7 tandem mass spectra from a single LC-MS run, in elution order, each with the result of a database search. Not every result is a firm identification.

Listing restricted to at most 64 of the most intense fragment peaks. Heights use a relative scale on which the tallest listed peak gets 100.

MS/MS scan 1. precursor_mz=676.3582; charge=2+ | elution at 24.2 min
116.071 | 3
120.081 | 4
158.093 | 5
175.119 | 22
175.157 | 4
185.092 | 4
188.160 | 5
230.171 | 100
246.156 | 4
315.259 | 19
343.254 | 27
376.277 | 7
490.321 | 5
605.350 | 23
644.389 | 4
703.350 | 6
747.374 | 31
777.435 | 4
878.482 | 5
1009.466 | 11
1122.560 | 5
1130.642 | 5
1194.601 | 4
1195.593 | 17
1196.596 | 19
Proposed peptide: [TMT6plex]-IFDATTNNAR
Conf.: 99%
Competing matches: none found
Calculated mass: 1350.7095 Da
Bond coverage: 7 of 9
Interpreted peaks:
  230.17 cleaved tag
  747.37 y7
  343.25 b1
  605.35 b3
  175.12 y1
  315.26 a1
  1009.47 y9
  490.32 b2
  158.09 y1-NH3
  878.48 b6
  777.44 b5
  246.16 y2
  120.08 immonium F

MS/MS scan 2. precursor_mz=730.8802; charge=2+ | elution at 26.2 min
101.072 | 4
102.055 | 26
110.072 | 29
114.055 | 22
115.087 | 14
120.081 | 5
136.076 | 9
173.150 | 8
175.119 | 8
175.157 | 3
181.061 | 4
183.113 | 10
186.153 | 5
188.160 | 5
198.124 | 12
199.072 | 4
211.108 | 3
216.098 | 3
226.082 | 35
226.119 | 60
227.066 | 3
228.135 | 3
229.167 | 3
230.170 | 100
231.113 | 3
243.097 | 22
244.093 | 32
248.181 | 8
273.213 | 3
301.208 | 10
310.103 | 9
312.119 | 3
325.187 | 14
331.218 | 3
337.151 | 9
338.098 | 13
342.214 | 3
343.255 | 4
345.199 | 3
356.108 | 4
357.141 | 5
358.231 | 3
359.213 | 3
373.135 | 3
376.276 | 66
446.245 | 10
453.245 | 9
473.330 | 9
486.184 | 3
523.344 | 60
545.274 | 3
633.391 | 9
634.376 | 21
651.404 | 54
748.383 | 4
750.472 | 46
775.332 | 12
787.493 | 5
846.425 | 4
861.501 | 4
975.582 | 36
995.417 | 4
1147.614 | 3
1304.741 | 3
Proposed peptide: [Acetyl]-AENEPQVQFK[TMT6plex]
Conf.: 99%
Competing matches: none found
Calculated mass: 1459.7510 Da
Bond coverage: 8 of 9
Interpreted peaks:
  230.17 cleaved tag
  376.28 y1
  523.34 y2
  651.40 y3
  750.47 y4
  975.58 y6
  102.06 immonium E
  243.10 b2
  114.06 b1
  634.38 y3-NH3
  325.19 int(PQV)
  453.25 int(PQVQ)
  633.39 y3-H2O
  357.14 b3
  120.08 immonium F
  101.07 immonium Q
  861.50 y5-NH3
  486.18 b4
  373.14 int(ENE)

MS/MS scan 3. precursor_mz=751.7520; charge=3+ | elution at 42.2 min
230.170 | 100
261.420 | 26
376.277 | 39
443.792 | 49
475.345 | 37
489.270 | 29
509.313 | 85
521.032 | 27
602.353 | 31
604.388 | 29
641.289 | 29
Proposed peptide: [TMT6plex]-K[TMT6plex]LGEMWNSSSAEVK[TMT6plex]
Conf.: 90%
Competing matches: none found
Calculated mass: 2252.2443 Da
Bond coverage: 6 of 13
Interpreted peaks:
  230.17 cleaved tag
  509.31 b5(2+)
  443.79 b4(2+)
  376.28 y1
  475.35 y2
  602.35 b6(2+)
  604.39 y3

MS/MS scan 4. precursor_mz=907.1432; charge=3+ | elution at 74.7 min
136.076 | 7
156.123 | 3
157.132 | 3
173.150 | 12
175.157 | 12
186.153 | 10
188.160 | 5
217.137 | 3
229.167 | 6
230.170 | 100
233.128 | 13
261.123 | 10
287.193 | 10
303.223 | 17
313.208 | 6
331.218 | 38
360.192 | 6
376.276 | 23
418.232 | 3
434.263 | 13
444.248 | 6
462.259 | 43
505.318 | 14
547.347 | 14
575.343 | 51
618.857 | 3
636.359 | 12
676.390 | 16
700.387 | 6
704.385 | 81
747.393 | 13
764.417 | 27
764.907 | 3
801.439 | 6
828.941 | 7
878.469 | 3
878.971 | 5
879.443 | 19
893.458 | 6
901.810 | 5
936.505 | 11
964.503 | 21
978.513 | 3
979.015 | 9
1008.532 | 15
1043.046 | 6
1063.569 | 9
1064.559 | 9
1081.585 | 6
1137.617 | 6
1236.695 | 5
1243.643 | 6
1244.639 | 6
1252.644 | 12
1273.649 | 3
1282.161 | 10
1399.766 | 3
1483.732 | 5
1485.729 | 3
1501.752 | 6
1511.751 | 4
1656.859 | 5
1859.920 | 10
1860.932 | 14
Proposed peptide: [TMT6plex]-TMLEPYVQEYK[TMT6plex]DQMEK[TMT6plex]
Conf.: 99%
Competing matches: none found
Calculated mass: 2718.4217 Da
Bond coverage: 15 of 15
Interpreted peaks:
  230.17 cleaved tag
  704.39 b4
  575.34 b3
  462.26 b2
  331.22 b1
  764.42 y4
  376.28 y1
  964.50 b6
  879.44 y5
  303.22 a1
  676.39 a4
  1008.53 y12(2+)
  547.35 a3
  505.32 y2
  434.26 a2
  233.13 int(PY-CO)
  747.39 y4-NH3
  636.36 y3
  936.51 a6
  261.12 int(PY)
  1063.57 b7
  828.94 y9(2+)
  136.08 immonium Y
  801.44 b5
  700.39 y7(2+)
  444.25 b2-H2O
  360.19 int(PYV)
  1483.73 b10
  878.97 y10(2+)+i
  1656.86 y9
  1236.70 y6
  1399.77 y7
  978.51 b12(2+)
  764.91 y8(2+)
  878.47 y10(2+)
  618.86 y6(2+)

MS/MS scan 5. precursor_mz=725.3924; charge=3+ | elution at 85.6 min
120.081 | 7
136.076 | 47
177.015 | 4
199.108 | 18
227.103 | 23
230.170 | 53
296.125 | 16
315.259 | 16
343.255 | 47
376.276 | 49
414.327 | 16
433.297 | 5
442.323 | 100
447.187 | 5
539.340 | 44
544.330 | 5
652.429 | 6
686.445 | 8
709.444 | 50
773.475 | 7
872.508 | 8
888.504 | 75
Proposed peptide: [TMT6plex]-LVPFSDPESTYGLYK[TMT6plex]
Conf.: 99%
Competing matches: none found
Calculated mass: 2173.1713 Da
Bond coverage: 10 of 14
Interpreted peaks:
  442.32 b2
  888.50 b6
  230.17 cleaved tag
  709.44 y4
  376.28 y1
  136.08 immonium Y
  343.26 b1
  539.34 y2
  227.10 int(PE)
  199.11 int(PE-CO)
  414.33 a2
  315.26 a1
  872.51 y5
  686.45 b4
  120.08 immonium F
  773.48 b5
  652.43 y3
  447.19 int(PFSD)

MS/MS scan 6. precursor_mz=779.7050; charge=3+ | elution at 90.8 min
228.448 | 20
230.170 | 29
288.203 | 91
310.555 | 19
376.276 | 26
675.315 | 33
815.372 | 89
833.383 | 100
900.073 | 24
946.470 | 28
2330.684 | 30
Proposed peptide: [TMT6plex]-NDSEASLIDVM[Oxidation]NDGVEDLR
Conf.: 60%
Competing matches: anything else, 40%
Interpreted peaks:
  833.38 b6
  288.20 y2
  815.37 b6-H2O
  675.32 b4
  230.17 cleaved tag
  946.47 b7

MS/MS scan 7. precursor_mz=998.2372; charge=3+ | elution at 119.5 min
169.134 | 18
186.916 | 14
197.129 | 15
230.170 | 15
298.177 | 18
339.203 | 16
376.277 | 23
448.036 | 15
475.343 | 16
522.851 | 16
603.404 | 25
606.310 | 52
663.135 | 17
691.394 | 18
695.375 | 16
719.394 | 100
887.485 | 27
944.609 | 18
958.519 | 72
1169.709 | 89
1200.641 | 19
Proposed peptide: [TMT6plex]-DFNLPAALETPVLNVPQLDLQVK[TMT6plex]
Conf.: 90%
Competing matches: none found
Calculated mass: 2991.7051 Da
Bond coverage: 10 of 22
Interpreted peaks:
  719.39 b4
  1169.71 y8
  958.52 b7
  606.31 b3
  887.49 b6
  603.40 y3
  376.28 y1
  1200.64 b9
  169.13 int(PV-CO)
  944.61 y6
  298.18 int(TPV)
  339.20 int(PQL)
  695.38 int(PQLDLQ)
  475.34 y2
  197.13 int(PV)
  230.17 cleaved tag

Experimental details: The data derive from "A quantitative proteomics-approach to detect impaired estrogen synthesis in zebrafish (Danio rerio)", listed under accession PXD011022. Derived from Danio rerio. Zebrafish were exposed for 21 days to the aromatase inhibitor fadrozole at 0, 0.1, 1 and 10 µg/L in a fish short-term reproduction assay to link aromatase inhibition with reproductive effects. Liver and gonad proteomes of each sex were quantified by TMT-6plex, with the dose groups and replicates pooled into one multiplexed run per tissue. Recorded for this sample: material: testis; time: 21 days exposure. Digestion enzyme: trypsin. Run on Q Exactive.